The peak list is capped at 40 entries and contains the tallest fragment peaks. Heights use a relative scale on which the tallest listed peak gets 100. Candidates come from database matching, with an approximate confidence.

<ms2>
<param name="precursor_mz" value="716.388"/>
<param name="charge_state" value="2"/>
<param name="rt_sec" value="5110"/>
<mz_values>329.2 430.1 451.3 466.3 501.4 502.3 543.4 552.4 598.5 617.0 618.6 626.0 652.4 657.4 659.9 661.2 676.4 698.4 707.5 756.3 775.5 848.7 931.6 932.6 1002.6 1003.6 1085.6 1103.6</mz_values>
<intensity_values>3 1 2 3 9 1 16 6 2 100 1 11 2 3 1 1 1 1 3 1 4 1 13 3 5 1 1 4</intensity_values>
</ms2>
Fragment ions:
mz,ion
329.2,y2 +FY
501.4,y4 +AT
657.4,y6 +GV
676.4,b3 +(tmtpro)-EEI
775.5,b4 +V
931.6,b6 +GV
1002.6,b7 +A
1103.6,b8 +T
1085.6,b8-18
707.5,p-18^2+
502.3,y4 isotope
932.6,b6 isotope
1003.6,b7 isotope
Call: (tmtpro)-EEIVGVATFY (99%)
Elemental formula: C61[13C]7H103N11[15N]2O20
Monoisotopic mass: 1430.7618 Da
Explained intensity: 25%
Bond coverage: 5 of 9

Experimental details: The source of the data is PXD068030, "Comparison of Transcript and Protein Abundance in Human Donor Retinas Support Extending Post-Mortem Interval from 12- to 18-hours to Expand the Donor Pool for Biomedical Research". The sample under study is from Homo sapiens. Recorded for this sample: material: retina (macular punch inferior to fovea); mixed in multiplex: post-mortem interval 12 h and 18 h, 7 donors; fraction: high pH fraction 22% acetonitrile. The digest was prepared with trypsin. Instrument: Orbitrap Eclipse, CID. Fragment m/z values are accurate only to about 0.5.